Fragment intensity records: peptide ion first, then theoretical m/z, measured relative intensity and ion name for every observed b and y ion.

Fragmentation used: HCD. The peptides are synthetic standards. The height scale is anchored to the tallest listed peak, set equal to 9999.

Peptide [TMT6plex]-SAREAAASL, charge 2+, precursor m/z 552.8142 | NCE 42
<132.1019, 6118> [y1]
<219.1339, 9999> [y2]
<290.1711, 597> [y3]
<317.2022, 1791> [b1]
<337.1952, 4328> [b4 2+]
<372.7137, 3581> [b5 2+]
<388.2393, 2090> [b2]
<408.2323, 6718> [b6 2+]
<443.7508, 6415> [b7 2+]
<487.2668, 5971> [b8 2+]
<744.4202, 746> [b5]
<788.4261, 2239> [y8]
<815.4573, 2090> [b6]
<886.4944, 1493> [b7]
<973.5264, 597> [b8]

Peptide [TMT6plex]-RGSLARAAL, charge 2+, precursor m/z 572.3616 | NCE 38
<132.1019, 2307> [y1]
<203.1390, 2693> [y2]
<357.7266, 1153> [b5 2+]
<386.2713, 5000> [b1]
<435.7772, 9999> [b6 2+]
<443.2928, 384> [b2]
<471.2957, 1922> [b7 2+]
<501.3144, 769> [y5]
<506.8143, 5000> [b8 2+]
<530.3248, 384> [b3]
<614.3984, 769> [y6]
<643.4089, 384> [b4]
<701.4304, 769> [y7]
<714.4460, 1538> [b5]
<758.4519, 8461> [y8]

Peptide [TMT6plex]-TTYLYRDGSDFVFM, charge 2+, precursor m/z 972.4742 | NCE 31
<150.0583, 200> [y1]
<297.1267, 1600> [y2]
<331.2179, 900> [b1]
<432.2656, 600> [b2]
<571.8058, 1999> [b7 2+]
<595.3289, 500> [b3]
<600.3165, 100> [b8 2+]
<643.8326, 200> [b9 2+]
<701.3460, 9999> [b10 2+]
<708.4130, 800> [b4]
<774.8802, 3701> [b11 2+]
<824.4144, 5400> [b12 2+]
<871.4763, 400> [b5]
<897.9487, 3601> [b13 2+]
<1142.6044, 200> [b7]
<1236.5354, 100> [y10]
<1349.6195, 200> [y11]
<1401.6848, 100> [b10]
<1512.6827, 100> [y12]
<1613.7305, 300> [y13]

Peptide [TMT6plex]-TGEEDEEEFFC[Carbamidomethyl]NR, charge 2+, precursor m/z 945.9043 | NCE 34
<175.1190, 4499> [y1]
<289.1619, 1500> [y2]
<331.2179, 3601> [b1]
<388.2393, 1500> [b2]
<449.1925, 1500> [y3]
<517.2819, 3999> [b3]
<596.2609, 1700> [y4]
<646.3245, 2800> [b4]
<743.3293, 5800> [y5]
<761.3515, 9999> [b5]
<872.3719, 4199> [y6]
<890.3940, 4199> [b6]
<1001.4146, 3401> [y7]
<1019.4366, 4899> [b7]
<1130.4572, 9799> [y8]
<1148.4792, 9101> [b8]
<1245.4841, 2500> [y9]
<1295.5477, 4199> [b9]
<1374.5266, 2199> [y10]
<1442.6161, 1899> [b10]
<1503.5692, 600> [y11]
<1560.5907, 3200> [y12]
<1716.6897, 1600> [b12]

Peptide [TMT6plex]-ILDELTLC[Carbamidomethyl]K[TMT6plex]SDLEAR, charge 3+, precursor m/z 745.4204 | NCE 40
<175.1190, 5297> [y1]
<246.1561, 9999> [y2]
<343.2543, 5097> [b1]
<375.1987, 500> [y3]
<456.3383, 1800> [b2]
<488.2827, 6801> [y4]
<524.3034, 300> [y7 2+]
<571.3653, 5800> [b3]
<603.3097, 600> [y5]
<604.3188, 600> [y8 2+]
<660.8608, 500> [y9 2+]
<690.3417, 1100> [y6]
<700.4079, 4399> [b4]
<711.3846, 600> [y10 2+]
<767.9266, 700> [y11 2+]
<772.9598, 400> [b9 2+]
<813.4919, 1899> [b5]
<816.4758, 200> [b10 2+]
<832.4479, 1400> [y12 2+]
<873.9893, 2800> [b11 2+]
<889.9614, 500> [y13 2+]
<914.5396, 1400> [b6]
<930.5312, 400> [b12 2+]
<946.5035, 1300> [y14 2+]
<995.0526, 700> [b13 2+]
<1027.6237, 500> [b7]
<1030.5712, 800> [b14 2+]
<1047.5996, 700> [y7]
<1187.6543, 300> [b8]
<1207.6302, 700> [y8]
<1320.7144, 500> [y9]
<1421.7620, 500> [y10]
<1534.8461, 200> [y11]

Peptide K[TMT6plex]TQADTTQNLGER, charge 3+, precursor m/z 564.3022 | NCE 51
<175.1190, 9999> [y1]
<361.1830, 4643> [y3]
<459.3128, 7680> [b2]
<474.2671, 2500> [y4]
<587.3714, 2678> [b3]
<588.3100, 2856> [y5]
<716.3686, 1964> [y6]
<773.4355, 1250> [b5]
<817.4163, 1608> [y7]
<918.4639, 1071> [y8]

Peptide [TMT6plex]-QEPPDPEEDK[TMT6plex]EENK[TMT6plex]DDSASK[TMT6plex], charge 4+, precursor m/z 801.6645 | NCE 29
<358.2288, 700> [b1]
<376.2757, 200> [y1]
<463.3078, 100> [y2]
<487.2714, 2600> [b2]
<534.3448, 100> [y3]
<584.3242, 200> [b3]
<621.3769, 1300> [y4]
<646.6964, 1800> [y11 3+]
<661.8694, 300> [y8 2+]
<685.0388, 300> [y12 3+]
<726.3907, 300> [y9 2+]
<728.0529, 600> [y13 3+]
<736.4039, 700> [y5]
<785.0757, 200> [b14 3+]
<790.9120, 200> [y10 2+]
<796.4039, 5497> [b5]
<803.4180, 9999> [y15 3+]
<812.4169, 100> [b10 2+]
<823.4180, 500> [b15 3+]
<851.4308, 200> [y6]
<861.7604, 1200> [b16 3+]
<874.1113, 200> [y17 3+]
<876.9382, 200> [b11 2+]
<906.4622, 2099> [y18 3+]
<941.4595, 200> [b12 2+]
<943.4608, 300> [b19 3+]
<949.4764, 300> [y19 3+]
<969.5410, 100> [y11 2+]
<1022.4992, 200> [b7]
<1204.6234, 400> [y15 2+]
<1266.5687, 500> [b9]

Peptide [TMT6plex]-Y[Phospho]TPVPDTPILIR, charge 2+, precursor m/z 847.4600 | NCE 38
<175.1190, 3999> [y1]
<288.2030, 700> [y2]
<401.2871, 900> [y3]
<473.1999, 4799> [b1]
<574.2476, 4199> [b2]
<611.4239, 1899> [y5]
<671.3003, 300> [b3]
<712.4716, 9999> [y6]
<770.3687, 7900> [b4]
<827.4985, 300> [y7]
<924.5513, 4799> [y8]
<982.4484, 3300> [b6]
<1023.6197, 200> [y9]
<1083.4961, 500> [b7]
<1120.6725, 2900> [y10]
<1221.7201, 1000> [y11]
<1293.6329, 300> [b9]
<1406.7170, 200> [b10]
<1519.8010, 300> [b11]

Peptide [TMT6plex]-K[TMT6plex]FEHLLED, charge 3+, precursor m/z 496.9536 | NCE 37
<134.0448, 400> [y1]
<263.0874, 100> [y2]
<294.2177, 100> [b1 2+]
<367.7519, 200> [b2 2+]
<432.2732, 4899> [b3 2+]
<500.8026, 9999> [b4 2+]
<557.3447, 1500> [b5 2+]
<613.8867, 100> [b6 2+]
<863.5391, 300> [b3]

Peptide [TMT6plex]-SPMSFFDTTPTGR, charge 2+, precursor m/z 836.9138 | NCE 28
<175.1190, 800> [y1]
<317.2022, 9301> [b1]
<430.2408, 1500> [y4]
<531.2885, 700> [y5]
<545.2955, 900> [b3]
<632.3275, 9999> [b4]
<678.8163, 700> [y12 2+]
<747.3632, 500> [y7]
<779.3959, 900> [b5]
<894.4316, 800> [y8]
<926.4644, 600> [b6]
<1041.5000, 6401> [y9]
<1128.5320, 800> [y10]
<1142.5389, 700> [b8]
<1243.5867, 1200> [b9]
<1259.5725, 300> [y11]
<1356.6252, 4599> [y12]

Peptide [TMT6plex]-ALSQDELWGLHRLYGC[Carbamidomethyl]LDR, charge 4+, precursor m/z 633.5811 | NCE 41
<175.1190, 5698> [y1]
<290.1459, 300> [y2]
<301.2073, 3300> [b1]
<414.2914, 5698> [b2]
<501.3234, 3501> [b3]
<526.7689, 600> [y8 2+]
<563.2606, 400> [y4]
<595.2984, 1600> [y9 2+]
<620.2820, 1700> [y5]
<629.3820, 1899> [b4]
<651.8404, 700> [y10 2+]
<680.3511, 6098> [y11 2+]
<744.4089, 9999> [b5]
<773.3908, 6801> [y12 2+]
<783.3454, 2099> [y6]
<829.9329, 1899> [y13 2+]
<873.4515, 7001> [b6]
<894.4541, 400> [y14 2+]
<896.4294, 2900> [y7]
<951.9676, 500> [y15 2+]
<986.5356, 1300> [b7]

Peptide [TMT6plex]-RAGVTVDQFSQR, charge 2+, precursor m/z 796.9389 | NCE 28
<175.1190, 2600> [y1]
<303.1775, 400> [y2]
<386.2713, 1899> [b1]
<457.3084, 300> [b2]
<464.7743, 1000> [b7 2+]
<528.8036, 300> [b8 2+]
<537.2780, 400> [y4]
<602.3378, 400> [b9 2+]
<613.3983, 200> [b4]
<645.8538, 200> [b10 2+]
<665.3365, 9999> [y5]
<709.8831, 1000> [b11 2+]
<813.5144, 200> [b6]
<928.5413, 7597> [b7]
<1056.6000, 200> [b8]
<1136.5695, 400> [y10]
<1207.6066, 800> [y11]
<1418.7589, 500> [b11]

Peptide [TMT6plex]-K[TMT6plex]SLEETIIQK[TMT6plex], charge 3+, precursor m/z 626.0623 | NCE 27
<294.2177, 300> [b1 2+]
<309.2128, 700> [y3 2+]
<337.7337, 300> [b2 2+]
<376.2757, 2099> [y1]
<394.2757, 800> [b3 2+]
<458.7970, 1600> [b4 2+]
<504.3343, 4499> [y2]
<523.3184, 2400> [b5 2+]
<573.8422, 4699> [b6 2+]
<617.4184, 5297> [y3]
<630.3842, 9999> [b7 2+]
<686.9262, 5600> [b8 2+]
<730.5024, 900> [y4]
<750.9555, 1500> [b9 2+]
<831.5501, 800> [y5]
<960.5927, 400> [y6]
<1089.6353, 300> [y7]
<1259.7611, 300> [b7]